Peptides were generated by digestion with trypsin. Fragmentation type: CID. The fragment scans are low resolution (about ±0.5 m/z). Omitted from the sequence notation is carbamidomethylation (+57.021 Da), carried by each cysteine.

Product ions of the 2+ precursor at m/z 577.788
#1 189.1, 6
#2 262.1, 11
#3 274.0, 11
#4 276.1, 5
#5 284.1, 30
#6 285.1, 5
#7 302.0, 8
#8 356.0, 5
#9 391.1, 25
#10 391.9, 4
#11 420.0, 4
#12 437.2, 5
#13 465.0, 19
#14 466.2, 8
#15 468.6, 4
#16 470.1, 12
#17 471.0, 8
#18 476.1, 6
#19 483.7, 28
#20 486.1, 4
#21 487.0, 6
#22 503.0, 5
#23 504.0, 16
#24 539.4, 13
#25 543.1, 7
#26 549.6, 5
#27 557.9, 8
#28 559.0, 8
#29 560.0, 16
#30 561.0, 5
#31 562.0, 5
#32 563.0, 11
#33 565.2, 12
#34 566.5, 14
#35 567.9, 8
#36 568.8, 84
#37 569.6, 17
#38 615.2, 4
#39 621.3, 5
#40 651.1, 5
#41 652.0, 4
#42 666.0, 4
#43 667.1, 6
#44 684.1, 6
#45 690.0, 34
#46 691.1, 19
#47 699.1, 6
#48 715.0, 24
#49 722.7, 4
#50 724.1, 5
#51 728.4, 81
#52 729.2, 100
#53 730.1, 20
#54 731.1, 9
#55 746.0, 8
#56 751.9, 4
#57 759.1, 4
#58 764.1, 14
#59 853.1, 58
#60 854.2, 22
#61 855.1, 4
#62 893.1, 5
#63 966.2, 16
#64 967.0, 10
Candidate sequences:
1) STIYDALESR 0.99
Theoretical neutral mass: 1153.5615 Da
Cleavages seen: 6 of 9
Observed mass: 1153.561 Da
Stretches of unproven order: S1-T2, D5-A6, S9-R10
Fragment assignments:
262.1 y2
274.0 a3
284.1 b3-18
302.0 b3
391.1 y3
391.9 y3 iso1
465.0 b4
483.7 y8^2
486.1 y4-18
487.0 y4-17
504.0 y4
562.0 b5-18
568.8 precursor-18^2
651.1 b6
690.0 y6
691.1 y6 iso1
746.0 b7-18
764.1 b7
853.1 y7
854.2 y7 iso1
893.1 b8
966.2 y8
967.0 y8 iso1